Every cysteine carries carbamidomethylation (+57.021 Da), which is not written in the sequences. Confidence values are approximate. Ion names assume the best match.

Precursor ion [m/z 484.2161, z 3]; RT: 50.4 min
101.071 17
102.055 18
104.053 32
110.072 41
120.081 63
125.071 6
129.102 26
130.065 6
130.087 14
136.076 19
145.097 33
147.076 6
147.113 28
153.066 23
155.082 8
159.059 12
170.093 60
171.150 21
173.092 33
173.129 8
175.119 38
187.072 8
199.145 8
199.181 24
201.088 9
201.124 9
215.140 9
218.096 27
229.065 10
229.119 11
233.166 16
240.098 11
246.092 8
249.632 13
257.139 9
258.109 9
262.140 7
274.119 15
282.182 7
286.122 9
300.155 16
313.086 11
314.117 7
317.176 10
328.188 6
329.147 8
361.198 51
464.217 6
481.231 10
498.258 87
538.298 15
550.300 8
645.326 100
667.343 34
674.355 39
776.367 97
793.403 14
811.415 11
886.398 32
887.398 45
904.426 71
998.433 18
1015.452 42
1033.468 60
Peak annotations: {"Q immonium": 101.071, "E immonium": 102.055, "M immonium": 104.053, "H immonium": 110.072, "F immonium": 120.081, "int TA-CO": 145.097, "int TA-H2O": 155.082, "int TA": 173.092, "y1": 175.119, "int AE": 201.088, "a2": 218.096, "b2-NH3": 229.065, "int EQ-H2O": 240.098, "b2": 246.092, "y3++": 249.632, "int EQ": 258.109, "int AEQ": 329.147, "y2": 361.198, "y3-NH3": 481.231, "y3": 498.258, "y4": 645.326, "y5": 776.367, "y6-NH3": 887.398, "y6": 904.426, "y7-H2O": 1015.452, "y7": 1033.468}
Proposed sequence: NMTAEQMFHWR
Match confidence: 99%
Alternative assignments: n/a
Monoisotopic mass: 1449.6282 Da; Cleavages seen: 8 of 10; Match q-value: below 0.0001; Protein match: ABC transporter permease (FUT82_05590, A0A0B7H2G6); Location: 53-63; Neutral mass: 1449.626 Da; Stretches of unproven order: N1-M2, T3-A4

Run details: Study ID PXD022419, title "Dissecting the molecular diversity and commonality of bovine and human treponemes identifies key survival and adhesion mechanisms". Recorded for this sample: organism: Treponema phagedenis; material: cell pellet. Protease for the digest: trypsin. Spectra were acquired on Q Exactive.